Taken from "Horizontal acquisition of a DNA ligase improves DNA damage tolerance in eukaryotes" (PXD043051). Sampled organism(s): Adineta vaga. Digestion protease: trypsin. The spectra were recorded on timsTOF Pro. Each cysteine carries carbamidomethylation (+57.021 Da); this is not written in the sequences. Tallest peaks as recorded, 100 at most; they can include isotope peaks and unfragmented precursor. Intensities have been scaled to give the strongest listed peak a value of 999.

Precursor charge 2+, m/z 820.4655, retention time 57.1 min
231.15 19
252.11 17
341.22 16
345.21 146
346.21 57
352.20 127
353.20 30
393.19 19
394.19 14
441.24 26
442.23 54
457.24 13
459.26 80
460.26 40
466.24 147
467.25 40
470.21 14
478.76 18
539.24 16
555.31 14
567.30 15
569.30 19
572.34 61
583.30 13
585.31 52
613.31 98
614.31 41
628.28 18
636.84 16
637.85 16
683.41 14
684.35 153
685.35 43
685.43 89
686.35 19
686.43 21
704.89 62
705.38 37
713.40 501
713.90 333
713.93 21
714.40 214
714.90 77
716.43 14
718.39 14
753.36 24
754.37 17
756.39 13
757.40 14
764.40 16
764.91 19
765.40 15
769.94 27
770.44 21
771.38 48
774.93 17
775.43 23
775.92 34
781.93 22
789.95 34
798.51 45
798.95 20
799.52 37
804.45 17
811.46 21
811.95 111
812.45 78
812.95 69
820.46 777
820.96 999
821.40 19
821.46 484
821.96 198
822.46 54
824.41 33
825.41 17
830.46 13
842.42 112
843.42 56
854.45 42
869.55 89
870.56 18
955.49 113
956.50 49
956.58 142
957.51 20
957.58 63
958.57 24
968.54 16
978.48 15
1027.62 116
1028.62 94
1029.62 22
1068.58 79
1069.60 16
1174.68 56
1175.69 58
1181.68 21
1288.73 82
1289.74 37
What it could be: {"TIHNFASAILLNPTK": "99%"}
Mods: none
Elemental formula: C75H122N20O21
Calculated mass: 1638.9093 Da
Bond coverage: 12 of 14
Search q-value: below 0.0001
Residues whose order the peaks leave open: P13-K15
Peak identities: 345.21 is y3, 459.26 is y4, 572.34 is y5, 685.43 is y6, 798.51 is y7, 869.55 is y8, 956.58 is y9, 1027.62 is y10, 1174.68 is y11, 1288.73 is y12, 713.40 is y13²⁺, 769.94 is y14²⁺, 352.20 is b3, 466.24 is b4, 613.31 is b5, 684.35 is b6, 771.38 is b7, 842.42 is b8, 955.49 is b9, 1068.58 is b10, 1181.68 is b11, 441.24 is y4-H2O, 442.23 is y4-NH3, 555.31 is y5-NH3, 704.89 is y13-NH3²⁺, 753.36 is b7-H2O, 824.41 is b8-H2O, 585.31 is a5, 811.46 is prec-H2O²⁺, 811.95 is prec-NH3²⁺, 820.46 is prec²⁺, 252.11 is int. HN, 341.22 is int. LLN, 470.21 is int. HNFA, 346.21 is y3 M+1, 353.20 is b3 M+1, 460.26 is y4 M+1, 614.31 is b5 M+1, 685.35 is b6 M+1, 686.35 is b6 M+2, 686.43 is y6 M+1, 713.90 is y13²⁺ M+1, 714.40 is y13²⁺ M+2, 714.90 is y13²⁺ M+3, 770.44 is y14²⁺ M+1, 799.52 is y7 M+1, 812.45 is prec-NH3²⁺ M+1, 820.96 is prec²⁺ M+1, 821.46 is prec²⁺ M+2, 821.96 is prec²⁺ M+3, 825.41 is b8-H2O M+1, 843.42 is b8 M+1, 956.50 is b9 M+1, 957.58 is y9 M+1, 1028.62 is y10 M+1, 1029.62 is y10 M+2, 1175.69 is y11 M+1, 1289.74 is y12 M+1